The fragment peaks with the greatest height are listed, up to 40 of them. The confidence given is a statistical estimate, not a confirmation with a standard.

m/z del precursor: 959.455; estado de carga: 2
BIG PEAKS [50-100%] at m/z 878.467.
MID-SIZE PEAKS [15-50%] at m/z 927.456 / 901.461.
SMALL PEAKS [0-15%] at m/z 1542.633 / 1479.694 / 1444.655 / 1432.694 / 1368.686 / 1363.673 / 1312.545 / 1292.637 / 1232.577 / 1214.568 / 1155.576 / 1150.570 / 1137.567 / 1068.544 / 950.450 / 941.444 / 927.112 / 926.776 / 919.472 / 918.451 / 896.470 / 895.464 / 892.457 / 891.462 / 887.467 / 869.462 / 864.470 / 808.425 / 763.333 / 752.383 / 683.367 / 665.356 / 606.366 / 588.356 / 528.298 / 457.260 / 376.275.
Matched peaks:
mz,ion
376.275,y1 +K(tmt)
606.366,y3 +TE
808.425,y5 +SD
1068.544,y7 +IM(ox)
1155.576,y8 +S
1292.637,y9 +H
1363.673,y10 +A
763.333,b5
1312.545,b10
1542.633,b12 +TE
588.356,y3-H2O
891.462,y6-CH4SO
1137.567,y8-H2O
1432.694,y11-H3PO4
457.260,b3-H3PO4
528.298,b4-H3PO4
665.356,b5-H3PO4
752.383,b6-H3PO4
1214.568,b10-H3PO4
1444.655,b12-H3PO4
927.456,precursor-CH4SO++
950.450,precursor-H2O++
Peptide call: (tmt)-SAS(ph)AHSIM(ox)SDTEK(tmt)
ID confidence: 70%
Alternative assignments: (tmt)-S(ph)ASAHSIM(ox)SDTEK(tmt) (25%)
The doubt is over which residue is modified.
Protein match: Exported lipase 2 (PF3D7_1001600, Q8IK20)
Taxon: Plasmodium falciparum
Measured neutral mass: 1916.895 Da

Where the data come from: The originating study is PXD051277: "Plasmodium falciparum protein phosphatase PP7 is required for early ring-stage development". Organism of origin: Plasmodium falciparum 3D7. Conditions of this sample: strain: 3D7 DiCre PP7-HA:loxP; material: schizonts (saponin-lysed parasite pellet); medium: RPMI 1640 with Albumax II in human erythrocytes; extract: SMOAC phosphopeptide enrichment, basic reversed-phase fractionation; tmt channels: vehicle (DMSO) vs rapamycin-induced PP7 disruption, 5 each; fraction: fraction 4. The protease here was trypsin. Recorded with CID fragmentation (instrument: Orbitrap Eclipse).